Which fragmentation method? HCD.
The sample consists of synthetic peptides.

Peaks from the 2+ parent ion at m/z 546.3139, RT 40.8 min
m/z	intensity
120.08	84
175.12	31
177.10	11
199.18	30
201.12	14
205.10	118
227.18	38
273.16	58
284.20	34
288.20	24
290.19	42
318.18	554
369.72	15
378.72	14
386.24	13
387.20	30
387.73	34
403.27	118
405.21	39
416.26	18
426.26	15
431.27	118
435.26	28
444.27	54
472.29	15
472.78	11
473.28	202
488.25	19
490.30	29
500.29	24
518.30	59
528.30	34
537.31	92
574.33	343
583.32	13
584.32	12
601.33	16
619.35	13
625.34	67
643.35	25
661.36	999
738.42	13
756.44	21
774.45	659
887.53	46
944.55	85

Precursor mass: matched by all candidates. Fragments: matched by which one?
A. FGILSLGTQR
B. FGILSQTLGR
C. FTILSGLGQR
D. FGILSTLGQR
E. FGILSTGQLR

E fits best. b and y ions matched in the spectrum: 13 for A, 13 for B, 5 for C, 15 for D and 17 for E.

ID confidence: confident
Peak annotations:
175.12 → y1+
288.20 → y2+
416.26 → y3+
473.28 → y4+
574.33 → y5+
661.36 → y6+
774.45 → y7+
387.73 → y7++
887.53 → y8+
444.27 → y8++
944.55 → y9+
472.78 → y9++
205.10 → b2+
318.18 → b3+
431.27 → b4+
518.30 → b5+
619.35 → b6+
643.35 → y6-H2O+
756.44 → y7-H2O+
378.72 → y7-H2O++
435.26 → y8-H2O++
500.29 → b5-H2O+
601.33 → b6-H2O+
177.10 → a2+
290.19 → a3+
403.27 → a4+
537.31 → precursor-H2O++
199.18 → int(IL-CO)
201.12 → int(LS)
227.18 → int(IL)
284.20 → int(GIL)
120.08 → immonium F